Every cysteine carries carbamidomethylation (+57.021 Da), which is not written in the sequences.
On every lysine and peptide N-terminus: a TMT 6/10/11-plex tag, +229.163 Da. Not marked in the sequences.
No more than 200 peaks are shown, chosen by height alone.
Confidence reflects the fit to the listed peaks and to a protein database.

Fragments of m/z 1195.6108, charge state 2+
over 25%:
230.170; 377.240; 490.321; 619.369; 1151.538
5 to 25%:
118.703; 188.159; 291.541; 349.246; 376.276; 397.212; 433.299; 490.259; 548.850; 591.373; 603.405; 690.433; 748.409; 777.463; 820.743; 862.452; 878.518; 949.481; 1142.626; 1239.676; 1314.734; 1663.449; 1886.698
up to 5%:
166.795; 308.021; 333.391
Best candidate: FLEENSSDPTYTSSLGGK, 99%
Precursor mass error: +0.7 ppm
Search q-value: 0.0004
Protein's organism: Homo sapiens
Observed mass: 2389.207 Da
Peak assignments: intact tag at 230.170, a1+ at 349.246, y1+ at 376.276, b1+ at 377.240, y2+ at 433.299, b2+ at 490.321, a3+ at 591.373, y4+ at 603.405, b3+ at 619.369, y5+ at 690.433, b4+ at 748.409, y6+ at 777.463, b5+ at 862.452, y7+ at 878.518, b6+ at 949.481, y9+ at 1142.626, b8+ at 1151.538, y10+ at 1239.676

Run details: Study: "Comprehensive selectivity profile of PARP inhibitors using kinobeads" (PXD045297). The sample was sourced from Homo sapiens. Proteins were proteolysed with trypsin.